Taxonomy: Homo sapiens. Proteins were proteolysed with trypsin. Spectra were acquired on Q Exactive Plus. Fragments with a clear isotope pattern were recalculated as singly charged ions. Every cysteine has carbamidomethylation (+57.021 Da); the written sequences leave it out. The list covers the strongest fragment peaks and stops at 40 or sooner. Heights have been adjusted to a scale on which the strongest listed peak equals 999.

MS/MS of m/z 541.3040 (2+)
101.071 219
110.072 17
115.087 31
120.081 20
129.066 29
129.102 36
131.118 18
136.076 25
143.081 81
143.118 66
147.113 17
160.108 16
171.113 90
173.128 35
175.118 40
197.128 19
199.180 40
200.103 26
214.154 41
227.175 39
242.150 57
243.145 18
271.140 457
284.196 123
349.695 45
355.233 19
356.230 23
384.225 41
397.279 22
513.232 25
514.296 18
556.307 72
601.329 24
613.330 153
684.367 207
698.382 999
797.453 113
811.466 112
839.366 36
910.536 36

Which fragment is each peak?
175.118 y(1)+ +R, 514.296 y(4)+ +PLE, 601.329 y(5)+ +S, 698.382 y(6)+ +P, 349.695 y(6)++, 811.466 y(7)+ +I, 143.081 b(2)+ +AA, 271.140 b(3)+ +Q, 384.225 b(4)+ +I, 115.087 a(2)+, 243.145 a(3)+, 356.230 a(4)+, 200.103 AQ internal, 214.154 QI-CO internal, 242.150 QI internal, 101.071 Q immonium

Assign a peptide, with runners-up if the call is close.
AAQIPSPLER
How sure: near certain, 99%